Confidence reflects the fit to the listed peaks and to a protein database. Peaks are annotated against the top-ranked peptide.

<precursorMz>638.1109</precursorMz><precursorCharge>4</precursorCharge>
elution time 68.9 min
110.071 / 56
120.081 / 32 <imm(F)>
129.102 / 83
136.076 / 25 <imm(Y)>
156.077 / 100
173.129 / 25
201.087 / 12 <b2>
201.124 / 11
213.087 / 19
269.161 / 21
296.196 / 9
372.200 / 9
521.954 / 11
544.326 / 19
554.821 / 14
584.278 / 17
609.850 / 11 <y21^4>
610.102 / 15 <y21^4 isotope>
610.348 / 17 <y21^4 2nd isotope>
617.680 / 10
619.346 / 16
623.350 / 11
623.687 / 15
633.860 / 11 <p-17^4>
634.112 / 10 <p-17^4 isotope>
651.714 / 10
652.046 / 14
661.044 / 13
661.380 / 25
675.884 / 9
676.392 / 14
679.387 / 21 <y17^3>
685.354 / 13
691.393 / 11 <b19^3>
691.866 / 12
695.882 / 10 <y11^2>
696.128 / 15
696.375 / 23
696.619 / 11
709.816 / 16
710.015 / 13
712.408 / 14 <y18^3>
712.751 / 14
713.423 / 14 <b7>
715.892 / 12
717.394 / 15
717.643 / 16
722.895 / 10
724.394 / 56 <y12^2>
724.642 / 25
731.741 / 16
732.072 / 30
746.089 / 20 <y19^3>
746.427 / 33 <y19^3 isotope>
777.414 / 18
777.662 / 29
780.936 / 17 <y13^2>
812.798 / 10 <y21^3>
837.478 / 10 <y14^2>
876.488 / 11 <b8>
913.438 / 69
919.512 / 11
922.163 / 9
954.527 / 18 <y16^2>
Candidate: [Acetyl]-ASLTVKAYLLGKEDAAREIRRF, 99%
Modifications: acetylation on the N-terminus | Calculated monoisotopic mass: 2548.4126 Da | Intensity explained: 30% | Bonds covered: 12 of 21 | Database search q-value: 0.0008 | Precursor neutral mass: 2548.414 Da | Residues whose order the peaks leave open: K12-I19, R20-F22

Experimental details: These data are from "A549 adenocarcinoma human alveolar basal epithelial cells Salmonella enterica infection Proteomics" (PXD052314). The study's record names Escherichia coli and Homo sapiens. Conditions of this sample: strain: A549; material: cells. No protease was used to prepare these peptides. Peptides were fragmented with HCD and the spectra were recorded on Orbitrap Exploris 480.